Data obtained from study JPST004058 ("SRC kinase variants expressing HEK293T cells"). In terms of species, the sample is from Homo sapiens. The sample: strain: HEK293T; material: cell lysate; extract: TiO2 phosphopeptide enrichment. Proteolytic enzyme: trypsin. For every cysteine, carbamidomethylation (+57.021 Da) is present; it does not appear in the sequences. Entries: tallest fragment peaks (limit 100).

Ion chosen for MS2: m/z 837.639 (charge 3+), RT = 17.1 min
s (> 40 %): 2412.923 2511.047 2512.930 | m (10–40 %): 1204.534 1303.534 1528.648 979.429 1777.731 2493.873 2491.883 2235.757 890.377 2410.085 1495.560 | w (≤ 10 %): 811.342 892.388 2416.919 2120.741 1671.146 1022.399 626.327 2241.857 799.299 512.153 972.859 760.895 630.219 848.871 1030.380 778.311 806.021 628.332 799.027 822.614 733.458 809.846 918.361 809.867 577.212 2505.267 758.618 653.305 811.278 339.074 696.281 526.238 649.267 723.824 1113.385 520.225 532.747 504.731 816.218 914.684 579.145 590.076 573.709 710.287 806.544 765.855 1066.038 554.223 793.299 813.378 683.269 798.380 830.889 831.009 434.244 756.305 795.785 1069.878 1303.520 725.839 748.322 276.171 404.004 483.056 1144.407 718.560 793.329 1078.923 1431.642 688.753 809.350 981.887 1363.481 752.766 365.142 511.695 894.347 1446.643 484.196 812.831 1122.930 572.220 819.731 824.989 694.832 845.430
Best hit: NGS(ph)LDS(ph)PGKQDTEEDEEEDEK
Estimated probability: 90%
PTMs: phosphorylation on S3 and phosphorylation on S6 | Chemical formula: C92H145N25O53P2 | Monoisotopic mass: 2509.8895 Da | Matched intensity: 14% | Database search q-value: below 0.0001 | From protein: Nuclear migration protein nudC (NUDC, Q9Y266) | Stretches of unproven order: N1-S3, P7-K9, T12-E13, E14-D15, E20-K21
Peak identities:
mz,ion
520.225,y4+
649.267,y5+
778.311,y6+
511.695,y8++
1495.560,y12+
1777.731,y15+
972.859,y16++
1030.380,y17++
339.074,b3+
1144.407,b10+
630.219,b11++
2120.741,b18+
2235.757,b19+
2241.857,y19-H3PO4+
918.361,b9-H3PO4+
696.281,b13-H3PO4++